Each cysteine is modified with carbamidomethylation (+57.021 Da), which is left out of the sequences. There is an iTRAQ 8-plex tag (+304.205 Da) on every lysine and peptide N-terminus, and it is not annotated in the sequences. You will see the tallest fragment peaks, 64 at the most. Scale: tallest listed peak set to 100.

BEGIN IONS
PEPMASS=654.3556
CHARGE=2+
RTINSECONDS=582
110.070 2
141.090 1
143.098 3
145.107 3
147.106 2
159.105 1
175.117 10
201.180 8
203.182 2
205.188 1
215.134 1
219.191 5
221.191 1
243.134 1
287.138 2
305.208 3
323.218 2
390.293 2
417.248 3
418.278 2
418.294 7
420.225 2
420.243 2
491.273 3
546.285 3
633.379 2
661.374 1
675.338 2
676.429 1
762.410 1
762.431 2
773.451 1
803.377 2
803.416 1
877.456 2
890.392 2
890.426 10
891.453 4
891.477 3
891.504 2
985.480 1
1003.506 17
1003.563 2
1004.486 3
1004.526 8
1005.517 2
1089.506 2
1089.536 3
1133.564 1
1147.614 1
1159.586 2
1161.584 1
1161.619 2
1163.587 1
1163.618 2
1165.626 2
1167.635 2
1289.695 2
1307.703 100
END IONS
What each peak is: y1 = 175.117, y3 = 417.248, y4 = 546.285, y5 = 675.338, y6 = 803.377, y7 = 890.426, b1 = 418.294, b3 = 633.379, b4 = 762.431, b5 = 891.477, y2-NH3 = 287.138, precursor = 1307.703
Proposed peptide: LSQEEIER (prob. 50%); or LSQEELER (prob. 50%)
The sequence fits with Ile and with Leu.

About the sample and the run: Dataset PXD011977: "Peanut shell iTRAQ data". The sample analysed here came from Arachis hypogaea. Sample details: run type: fraction series; material: shell; extract: high-pH reversed-phase peptide fraction; itraq channels: mixed treatment conditions. The proteins had been digested by trypsin. The mass spectrometer was TripleTOF 5600.